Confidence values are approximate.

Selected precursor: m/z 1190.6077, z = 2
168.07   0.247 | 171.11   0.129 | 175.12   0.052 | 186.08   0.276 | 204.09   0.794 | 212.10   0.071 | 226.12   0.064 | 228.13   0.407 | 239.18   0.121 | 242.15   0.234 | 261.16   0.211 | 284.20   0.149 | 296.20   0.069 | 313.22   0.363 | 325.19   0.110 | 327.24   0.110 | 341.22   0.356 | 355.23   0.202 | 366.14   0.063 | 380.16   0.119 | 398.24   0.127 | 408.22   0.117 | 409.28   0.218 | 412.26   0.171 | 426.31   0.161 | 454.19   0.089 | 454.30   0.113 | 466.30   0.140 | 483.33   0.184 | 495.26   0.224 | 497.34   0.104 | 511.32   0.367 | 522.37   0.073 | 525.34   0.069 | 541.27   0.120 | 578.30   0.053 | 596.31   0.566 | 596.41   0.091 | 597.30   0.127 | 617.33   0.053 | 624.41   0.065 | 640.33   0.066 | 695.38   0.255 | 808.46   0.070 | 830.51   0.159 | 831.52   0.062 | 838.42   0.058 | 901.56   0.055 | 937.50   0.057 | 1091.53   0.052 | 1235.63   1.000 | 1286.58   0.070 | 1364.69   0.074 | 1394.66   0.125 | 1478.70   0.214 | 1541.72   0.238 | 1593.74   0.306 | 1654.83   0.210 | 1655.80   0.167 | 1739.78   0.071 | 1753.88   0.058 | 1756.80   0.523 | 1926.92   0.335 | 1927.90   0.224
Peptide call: VAGLLGIYDNEPSNELVTSFNK, 99%
Mass error: +2.1 ppm | Matched intensity: 59% | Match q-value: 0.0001 | Measured neutral mass: 2379.201 Da | Residues whose order the peaks leave open: V1-A2, P12-N14, N21-K22
Annotated peaks:
- b2, 171.11
- b3, 228.13
- internal AGL, 242.15
- y2, 261.16
- internal GLL, 284.20
- a4, 313.22
- b4, 341.22
- internal AGLL, 355.23
- y3, 408.22
- a5, 426.31
- b5, 454.30
- a6, 483.33
- y4, 495.26
- b6, 511.32
- internal PSNEL, 541.27
- y5-H2O, 578.30
- y5, 596.31
- b7, 624.41
- internal PSNELV, 640.33
- y6, 695.38
- y7, 808.46
- y8, 937.50
- y11, 1235.63
- y12, 1364.69
- y13, 1478.70
- y14, 1593.74
- y15-NH3, 1739.78
- y15, 1756.80
- y17, 1926.92

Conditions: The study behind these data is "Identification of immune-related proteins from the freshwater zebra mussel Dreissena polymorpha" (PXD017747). Origin (species): Dreissena polymorpha. Proteins were cut into peptides with trypsin. The instrument was Q Exactive HF.